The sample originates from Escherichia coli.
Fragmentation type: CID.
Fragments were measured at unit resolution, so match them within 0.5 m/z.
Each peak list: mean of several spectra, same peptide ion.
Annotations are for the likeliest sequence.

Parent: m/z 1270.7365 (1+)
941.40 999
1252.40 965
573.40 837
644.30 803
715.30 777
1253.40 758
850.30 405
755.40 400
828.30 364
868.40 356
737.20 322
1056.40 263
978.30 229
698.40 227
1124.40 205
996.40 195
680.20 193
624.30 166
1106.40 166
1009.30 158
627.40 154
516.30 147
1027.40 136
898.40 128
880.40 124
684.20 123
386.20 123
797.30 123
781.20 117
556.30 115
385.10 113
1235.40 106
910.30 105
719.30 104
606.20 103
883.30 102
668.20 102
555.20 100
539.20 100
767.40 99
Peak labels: y4 (516.30), y5 (573.40), y6 (644.30), y7 (715.30), y8 (828.30), y9 (941.40), y10 (1056.40), b6 (627.40), b7 (698.40), b8 (755.40), b9 (868.40), b10 (996.40), b11 (1124.40), y3-H2O (385.10), y3-NH3 (386.20), y5-H2O (555.20), b7-H2O (680.20), b8-H2O (737.20), b9-H2O (850.30), b10-H2O (978.30), b11-H2O (1106.40), b5 or y5-NH3 (556.30)
Candidates:
1. LTDILAAGLQQK, probability 99%
PTMs: none
Calculated monoisotopic mass: 1269.7293 Da
Matched intensity: 67%
Bonds covered: 10 of 11